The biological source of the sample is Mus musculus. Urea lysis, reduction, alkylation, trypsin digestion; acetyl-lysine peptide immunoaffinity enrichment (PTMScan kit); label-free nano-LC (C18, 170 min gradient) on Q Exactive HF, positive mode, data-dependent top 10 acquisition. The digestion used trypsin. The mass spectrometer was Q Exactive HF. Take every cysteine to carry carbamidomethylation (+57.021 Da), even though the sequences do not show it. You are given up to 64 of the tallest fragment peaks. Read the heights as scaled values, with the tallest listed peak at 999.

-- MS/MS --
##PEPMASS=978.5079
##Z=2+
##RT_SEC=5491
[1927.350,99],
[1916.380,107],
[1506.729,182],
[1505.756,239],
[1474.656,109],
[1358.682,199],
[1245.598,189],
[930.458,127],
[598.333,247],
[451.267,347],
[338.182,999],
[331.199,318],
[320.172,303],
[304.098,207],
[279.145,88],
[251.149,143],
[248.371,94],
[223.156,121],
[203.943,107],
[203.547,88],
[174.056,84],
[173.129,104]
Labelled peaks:
a2: 173.129
internal IH-CO: 223.156
internal IH: 251.149
b3-H2O: 320.172
y3: 331.199
b3: 338.182
b4: 451.267
b5: 598.333
y8: 930.458
y11: 1245.598
y12: 1358.682
y13: 1505.756
Rank 1: SIHLFIDSLLNEENPSK
Confidence: probable
Molecular formula: C87H138N22O29
Calculated monoisotopic mass: 1955.0000 Da
Matched intensity: 74%
Bonds covered: 6 of 16
Taxon: Mus musculus
Measured neutral mass: 1955.001 Da
Order taken from the database: S1-H3, D7-L9, L10-N14, P15-K17